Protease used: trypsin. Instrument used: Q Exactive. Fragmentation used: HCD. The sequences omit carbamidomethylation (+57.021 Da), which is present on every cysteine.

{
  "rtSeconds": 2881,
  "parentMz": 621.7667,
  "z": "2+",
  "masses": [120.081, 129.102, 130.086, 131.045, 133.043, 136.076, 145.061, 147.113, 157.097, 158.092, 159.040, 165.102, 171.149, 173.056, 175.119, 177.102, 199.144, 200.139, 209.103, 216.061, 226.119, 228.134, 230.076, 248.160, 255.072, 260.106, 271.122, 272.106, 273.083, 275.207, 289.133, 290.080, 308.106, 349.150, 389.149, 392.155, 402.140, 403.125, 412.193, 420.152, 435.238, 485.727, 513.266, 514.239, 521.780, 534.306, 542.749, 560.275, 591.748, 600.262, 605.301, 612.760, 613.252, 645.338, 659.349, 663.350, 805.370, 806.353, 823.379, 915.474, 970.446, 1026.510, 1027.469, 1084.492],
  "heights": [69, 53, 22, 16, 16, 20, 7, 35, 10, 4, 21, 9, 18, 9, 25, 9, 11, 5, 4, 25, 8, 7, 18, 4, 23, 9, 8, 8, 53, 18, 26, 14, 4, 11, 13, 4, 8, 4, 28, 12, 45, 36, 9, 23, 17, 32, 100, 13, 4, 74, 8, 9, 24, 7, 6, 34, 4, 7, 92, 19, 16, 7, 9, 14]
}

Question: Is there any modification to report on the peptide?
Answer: Yes, namely carbamylation on the N-terminus.

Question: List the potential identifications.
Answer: (carb)-DGGFCEVCKK (good)

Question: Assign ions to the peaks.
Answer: {"542.749": "y9^2", "823.379": "y6", "120.081": "imm F", "129.102": "y1-18", "273.083": "b3", "435.238": "y3", "485.727": "y7^2", "147.113": "y1", "663.350": "y5", "534.306": "y4", "412.193": "y6^2", "289.133": "internal CK", "216.061": "b2", "613.252": "precursor-17^2", "514.239": "y8^2", "255.072": "b3-18", "130.086": "y1-17", "159.040": "b1", "275.207": "y2", "970.446": "y7", "133.043": "imm C(cam)", "131.045": "a1", "1084.492": "y9", "290.080": "internal CE", "389.149": "internal CEV", "420.152": "b4", "612.760": "precursor-18^2", "260.106": "internal VC", "1027.469": "y8", "402.140": "b4-18", "806.353": "y6-17", "645.338": "y5-18", "392.155": "a4", "805.370": "y6-18", "308.106": "internal FC"}